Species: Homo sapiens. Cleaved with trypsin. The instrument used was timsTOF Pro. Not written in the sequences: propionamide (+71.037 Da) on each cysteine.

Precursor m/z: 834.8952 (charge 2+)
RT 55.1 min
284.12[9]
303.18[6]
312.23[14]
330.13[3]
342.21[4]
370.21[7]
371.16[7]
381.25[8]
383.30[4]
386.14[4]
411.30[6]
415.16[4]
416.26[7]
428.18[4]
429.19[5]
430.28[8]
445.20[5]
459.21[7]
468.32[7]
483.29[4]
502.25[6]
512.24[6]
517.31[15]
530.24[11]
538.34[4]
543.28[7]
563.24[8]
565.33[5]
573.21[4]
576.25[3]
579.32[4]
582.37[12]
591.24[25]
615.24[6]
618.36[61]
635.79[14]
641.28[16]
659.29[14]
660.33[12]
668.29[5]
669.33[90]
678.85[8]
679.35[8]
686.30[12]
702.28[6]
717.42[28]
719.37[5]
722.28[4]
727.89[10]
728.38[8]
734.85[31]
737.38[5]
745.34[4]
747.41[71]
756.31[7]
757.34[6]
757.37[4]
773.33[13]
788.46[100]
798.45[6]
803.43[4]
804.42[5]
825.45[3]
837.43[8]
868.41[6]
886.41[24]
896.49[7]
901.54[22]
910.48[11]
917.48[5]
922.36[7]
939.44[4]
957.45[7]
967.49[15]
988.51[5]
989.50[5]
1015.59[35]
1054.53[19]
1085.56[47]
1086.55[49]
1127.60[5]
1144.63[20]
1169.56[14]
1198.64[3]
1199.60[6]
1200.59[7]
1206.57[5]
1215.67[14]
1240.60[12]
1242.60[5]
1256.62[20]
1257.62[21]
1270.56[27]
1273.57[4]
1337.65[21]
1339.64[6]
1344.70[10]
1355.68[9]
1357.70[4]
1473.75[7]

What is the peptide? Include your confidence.
1. AEMPADSGYPAYLGAR 99%

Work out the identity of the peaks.
284.12: internal PAD; 303.18: y3; 371.16: internal PADS; 415.16: internal MPAD; 416.26: y4; 428.18: internal PADSG; 579.32: y5; 591.24: internal PADSGY; 615.24: b6; 660.33: y13-H2O 2+; 669.33: y13 2+; 702.28: b7; 734.85: y14 2+; 747.41: y7; 910.48: y8; 922.36: b9; 967.49: y9; 1054.53: y10; 1169.56: y11; 1240.60: y12; 1337.65: y13

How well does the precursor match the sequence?
The calculated m/z is 834.8880, so the error is +8.7 ppm.

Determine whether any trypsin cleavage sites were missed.
No missed sites.

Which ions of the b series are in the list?
b6, b7 and b9.

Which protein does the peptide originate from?
V-type proton ATPase catalytic subunit A (ATP6V1A, P38606), residues 366 to 381.